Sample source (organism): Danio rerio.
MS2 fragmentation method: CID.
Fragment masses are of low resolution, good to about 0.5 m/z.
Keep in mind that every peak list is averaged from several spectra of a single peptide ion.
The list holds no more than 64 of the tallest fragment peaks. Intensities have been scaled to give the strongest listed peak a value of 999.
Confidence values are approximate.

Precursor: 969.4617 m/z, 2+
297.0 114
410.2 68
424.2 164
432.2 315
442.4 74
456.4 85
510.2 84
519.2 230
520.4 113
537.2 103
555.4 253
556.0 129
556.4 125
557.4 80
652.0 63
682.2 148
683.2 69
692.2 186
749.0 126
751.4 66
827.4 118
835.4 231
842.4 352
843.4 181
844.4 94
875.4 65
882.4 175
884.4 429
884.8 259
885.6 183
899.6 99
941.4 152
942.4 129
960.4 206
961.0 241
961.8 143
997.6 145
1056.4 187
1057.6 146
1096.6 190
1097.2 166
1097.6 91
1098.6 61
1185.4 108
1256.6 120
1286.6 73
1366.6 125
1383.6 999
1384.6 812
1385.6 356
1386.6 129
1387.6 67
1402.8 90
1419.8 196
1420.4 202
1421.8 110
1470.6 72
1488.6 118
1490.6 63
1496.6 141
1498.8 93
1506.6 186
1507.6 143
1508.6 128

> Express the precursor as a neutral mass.
Applying (m/z − 1.00728) × 2 yields 1936.909 Da.

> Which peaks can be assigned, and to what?
424.2	b5-H2O+
432.2	y4+
519.2	y5+
537.2	b6-H2O+
555.4	b6+
682.2	y6+
683.2	y6+ 13C
692.2	y12++
749.0	y13++
842.4	y7+
843.4	y7+ 13C
875.4	y16-H2O++
882.4	b9+
884.4	y16++
941.4	y8+
960.4	parent-H2O++
1056.4	y9+
1057.6	y9+ 13C
1096.6	b11+
1185.4	y10+
1256.6	b12+
1286.6	y11+
1383.6	y12+
1384.6	y12+ 13C
1488.6	b14-H2O+
1496.6	y13+
1506.6	b14+
1507.6	b14+ 13C

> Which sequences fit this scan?
AVVGDLPTEDVC[+57.0215]YSPSTK
Reliability: confident

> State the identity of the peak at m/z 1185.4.
That peak, m/z 1185.4, is y10+: the last 10 residues (EDVCYSPSTK), charge 1+.

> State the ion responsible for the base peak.
Ion: y12+. m/z: 1383.6. Corresponds to the last 12 residues (PTEDVCYSPSTK), charge 1+.